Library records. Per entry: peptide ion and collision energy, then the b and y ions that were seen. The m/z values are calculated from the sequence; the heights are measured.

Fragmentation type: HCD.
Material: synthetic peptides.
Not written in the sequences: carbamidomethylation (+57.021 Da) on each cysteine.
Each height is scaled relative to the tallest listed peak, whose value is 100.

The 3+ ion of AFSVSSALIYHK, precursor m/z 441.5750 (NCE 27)
147.113	11	y1
219.113	49	b2
224.121	1	y3++
280.663	5	y4++
284.172	30	y2
306.145	7	b3
337.205	6	y5++
372.724	5	y6++
405.213	1	b4
416.240	9	y7++
447.235	51	y3
459.756	57	y8++
509.290	19	y9++
552.806	57	y10++
560.319	42	y4
579.277	1	b6
626.340	8	y11++
650.314	1	b7
673.403	29	y5
744.440	21	y6
763.398	1	b8
831.472	27	y7
918.504	100	y8
1017.573	4	y9
1104.605	1	y10

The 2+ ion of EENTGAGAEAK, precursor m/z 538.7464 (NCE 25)
147.113	12	y1
218.150	18	y2
259.092	22	b2
347.193	6	y3
373.135	3	b3
409.704	10	y9++
418.230	3	y4
475.251	51	y5
546.288	22	y6
603.310	100	y7
704.357	24	y8
818.400	45	y9

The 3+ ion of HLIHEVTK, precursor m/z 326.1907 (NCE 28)
147.113	18	y1
248.160	42	y2
251.150	100	b2
307.169	15	y5++
315.672	75	b5++
347.229	17	y3
364.234	44	b3
365.206	13	b6++
476.271	14	y4
501.293	30	b4
630.336	16	b5

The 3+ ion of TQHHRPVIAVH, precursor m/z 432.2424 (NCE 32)
156.077	100	y1
230.114	8	b2
255.145	8	y2
318.197	2	y6++
326.182	5	y3
330.670	4	b5++
367.172	7	b3
379.196	2	b6++
396.248	5	y7++
428.730	12	b7++
439.266	4	y4
464.777	16	y8++
485.272	7	b8++
504.231	1	b4
520.791	11	b9++
533.307	16	y9++
538.335	1	y5
635.388	5	y6
660.332	2	b5
791.489	3	y7
928.548	4	y8
1040.575	4	b9

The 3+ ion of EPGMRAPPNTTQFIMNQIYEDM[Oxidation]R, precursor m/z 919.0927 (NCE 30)
175.119	18	y1
322.154	44	y2
437.181	16	y3
566.224	41	y4
640.806	37	b12++
642.303	15	b6
664.802	8	y10++
714.340	53	b13++
729.287	100	y5
738.336	9	y11++
770.882	22	b14++
836.403	12	b15++
836.408	12	b8
842.371	44	y6
893.424	16	b16++
950.451	10	b9
957.453	17	b17++
970.430	22	y7
1051.499	15	b10
1057.488	9	y17++
1084.473	46	y8
1152.547	34	b11
1215.513	72	y9
1217.562	13	b21++
1280.605	26	b12
1328.597	36	y10
1427.674	8	b13
1475.666	20	y11
1540.758	12	b14

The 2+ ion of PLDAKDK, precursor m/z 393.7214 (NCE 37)
147.113	100	y1
211.144	12	b2
262.140	62	y2
326.171	24	b3
390.235	28	y3
397.208	4	b4
461.272	47	y4
576.299	42	y5
689.383	31	y6

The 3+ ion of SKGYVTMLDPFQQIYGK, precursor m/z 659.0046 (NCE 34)
137.081	2	b3++
147.113	31	y1
204.134	49	y2
216.134	15	b2
273.156	4	b3
318.671	4	b6++
367.198	71	y3
436.219	11	b4
442.237	8	y7++
480.282	25	y4
490.764	85	y8++
498.247	4	b9++
535.287	37	b5
548.277	5	y9++
608.340	43	y5
636.335	47	b6
736.399	57	y6
767.376	62	b7
880.460	18	b8
883.467	51	y7
980.520	100	y8
995.487	52	b9
1095.547	24	y9
1208.631	5	y10
1239.608	4	b11

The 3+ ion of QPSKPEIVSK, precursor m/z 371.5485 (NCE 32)
147.113	50	y1
167.110	1	y3++
223.652	1	y4++
226.119	3	b2
234.145	100	y2
333.213	60	y3
336.700	33	y6++
400.747	5	y7++
440.250	1	b8++
444.263	2	y8++
446.297	28	y4
483.766	6	b9++
492.790	4	y9++
575.340	15	y5
672.393	60	y6
887.520	3	y8

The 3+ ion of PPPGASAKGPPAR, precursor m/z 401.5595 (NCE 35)
175.119	37	y1
195.113	8	b2
220.634	16	y4++
343.209	35	y3
382.208	12	b9++
420.224	9	b5
427.746	9	y9++
440.262	31	y4
456.257	15	y10++
497.283	87	y5
504.783	100	y11++
553.309	52	y12++
625.378	17	y6
783.447	11	y8
911.506	13	y10
1008.559	9	y11

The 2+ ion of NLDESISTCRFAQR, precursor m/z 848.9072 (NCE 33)
175.119	24	y1
228.134	18	b2
303.178	3	y2
343.161	7	b3
374.215	4	y3
469.735	2	y7++
472.204	5	b4
513.251	4	y8++
521.283	8	y4
559.236	5	b5
569.793	3	y9++
613.309	28	y10++
672.320	1	b6
677.384	1	y5
677.830	100	y11++
735.344	10	y12++
791.886	4	y13++
837.415	2	y6
1025.495	2	y8
1176.531	3	b10
1225.611	1	y10
1323.600	1	b11
1394.637	3	b12
1469.680	1	y12
1522.695	8	b13